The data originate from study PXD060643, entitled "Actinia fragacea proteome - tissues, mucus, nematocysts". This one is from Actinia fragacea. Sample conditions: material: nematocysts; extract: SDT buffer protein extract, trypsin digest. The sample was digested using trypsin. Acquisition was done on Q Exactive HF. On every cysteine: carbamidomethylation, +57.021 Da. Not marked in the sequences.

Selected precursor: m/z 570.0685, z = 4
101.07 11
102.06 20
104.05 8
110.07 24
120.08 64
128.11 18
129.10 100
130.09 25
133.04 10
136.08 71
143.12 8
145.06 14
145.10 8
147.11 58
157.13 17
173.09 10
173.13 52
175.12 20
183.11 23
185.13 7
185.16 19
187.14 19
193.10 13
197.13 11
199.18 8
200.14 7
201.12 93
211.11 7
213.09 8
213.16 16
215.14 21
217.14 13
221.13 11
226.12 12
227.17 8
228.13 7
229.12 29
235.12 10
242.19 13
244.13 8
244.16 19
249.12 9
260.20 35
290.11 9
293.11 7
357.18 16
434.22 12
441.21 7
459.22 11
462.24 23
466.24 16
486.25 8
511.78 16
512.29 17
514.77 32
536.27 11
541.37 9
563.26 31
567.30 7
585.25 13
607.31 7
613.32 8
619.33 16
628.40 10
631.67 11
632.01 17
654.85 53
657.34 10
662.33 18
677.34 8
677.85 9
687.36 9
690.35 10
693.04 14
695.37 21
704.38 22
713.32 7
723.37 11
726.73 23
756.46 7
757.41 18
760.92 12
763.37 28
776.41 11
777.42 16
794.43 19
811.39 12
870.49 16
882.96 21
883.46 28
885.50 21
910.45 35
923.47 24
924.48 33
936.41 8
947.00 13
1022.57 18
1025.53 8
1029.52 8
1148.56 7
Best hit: VTALKDELVASQHEQSPAIIK
Estimated probability: 0.99
PTMs: none
Calculated monoisotopic mass: 2276.2376 Da
Mass error: +3.2 ppm
Bond coverage: 16 of 20
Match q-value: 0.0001
Precursor neutral mass: 2276.245 Da
Fragment matches: [(101.07, "imm(Q)"), (102.06, "imm(E)"), (110.07, "imm(H)"), (129.10, "y1-H2O"), (130.09, "y1-NH3"), (147.11, "y1"), (173.13, "a2"), (183.11, "b2-H2O"), (187.14, "y3^2"), (201.12, "b2"), (242.19, "y2-H2O"), (244.16, "a3"), (260.20, "y2"), (486.25, "int LKDE"), (511.78, "y9^2"), (512.29, "b10-NH3^2"), (541.37, "y5"), (567.30, "y10-NH3^2"), (619.33, "y11^2"), (628.40, "y6"), (631.67, "y17^3"), (632.01, "y17^3 iso1"), (654.85, "y12^2"), (693.04, "y19^3"), (695.37, "y13-H2O^2"), (704.38, "y13^2"), (726.73, "y20^3"), (756.46, "y7"), (757.41, "b7"), (760.92, "y14^2"), (870.49, "b8"), (882.96, "y16^2"), (883.46, "y16^2 iso1"), (885.50, "y8"), (947.00, "y17^2"), (1022.57, "y9")]